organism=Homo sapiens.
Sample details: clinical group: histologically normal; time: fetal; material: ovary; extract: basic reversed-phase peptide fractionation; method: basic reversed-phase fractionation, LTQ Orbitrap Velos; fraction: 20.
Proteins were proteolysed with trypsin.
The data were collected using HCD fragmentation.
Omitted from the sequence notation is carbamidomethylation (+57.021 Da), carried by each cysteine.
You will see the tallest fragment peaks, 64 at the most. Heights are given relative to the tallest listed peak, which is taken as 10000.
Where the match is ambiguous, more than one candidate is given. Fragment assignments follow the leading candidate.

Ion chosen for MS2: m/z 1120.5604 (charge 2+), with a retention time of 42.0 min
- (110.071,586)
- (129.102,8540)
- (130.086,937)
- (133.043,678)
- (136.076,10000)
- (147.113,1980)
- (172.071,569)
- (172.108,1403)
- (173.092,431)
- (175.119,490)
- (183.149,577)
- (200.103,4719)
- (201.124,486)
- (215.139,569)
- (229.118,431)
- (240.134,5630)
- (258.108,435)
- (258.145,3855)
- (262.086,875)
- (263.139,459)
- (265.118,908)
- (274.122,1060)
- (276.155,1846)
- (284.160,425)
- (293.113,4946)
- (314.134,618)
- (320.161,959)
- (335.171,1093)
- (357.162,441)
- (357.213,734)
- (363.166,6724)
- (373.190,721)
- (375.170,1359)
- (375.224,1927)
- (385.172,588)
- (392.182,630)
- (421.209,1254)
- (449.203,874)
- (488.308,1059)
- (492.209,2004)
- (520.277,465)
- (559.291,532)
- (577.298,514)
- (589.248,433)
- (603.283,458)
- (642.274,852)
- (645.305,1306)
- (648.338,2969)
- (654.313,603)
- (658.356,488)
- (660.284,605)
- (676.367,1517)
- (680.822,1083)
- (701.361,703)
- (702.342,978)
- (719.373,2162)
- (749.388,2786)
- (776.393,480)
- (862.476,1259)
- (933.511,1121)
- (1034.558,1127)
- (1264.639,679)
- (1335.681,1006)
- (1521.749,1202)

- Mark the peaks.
  Y immonium (136.076) | y1-H2O (129.102) | b3 (363.166) | YE internal (293.113) | b2 (200.103) | y2-H2O (258.145) | y5 (648.338) | y6 (749.388) | b6 (719.373) | b4 (492.209) | y1 (147.113) | y3 (375.224) | y2 (276.155) | a2 (172.108) | LTC internal (375.170) | b12-H2O^2+ (645.305) | y7 (862.476) | YEK internal (421.209) | y14 (1521.749) | y9 (1034.558) | y8 (933.511) | a3 (335.171) | b13-H2O^2+ (680.822) | CL internal (274.122) | y4 (488.308) | y12 (1335.681) | b6-NH3 (702.342) | y1-NH3 (130.086) | YE-CO internal (265.118) | TC internal (262.086) | y3-H2O (357.213) | CLV internal (373.190) | b6-H2O (701.361) | y11 (1264.639) | C(cam) immonium (133.043) | VYE internal (392.182) | b12^2+ (654.313) | LT internal (215.139) | VE-CO internal (201.124) | b7 (776.393) | VYEK internal (520.277) | VY internal (263.139) | b5-NH3 (603.283) | LTC-H2O internal (357.162) | GEA internal (258.108) | AT internal (173.092) | VE internal (229.118)

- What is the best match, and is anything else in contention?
  [Carbamyl]-GVYEKVGEATETALTCLVEK
ID confidence: 99%

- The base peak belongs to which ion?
  Assignment for m/z 136.076: Y immonium, i.e. the immonium ion of tyrosine.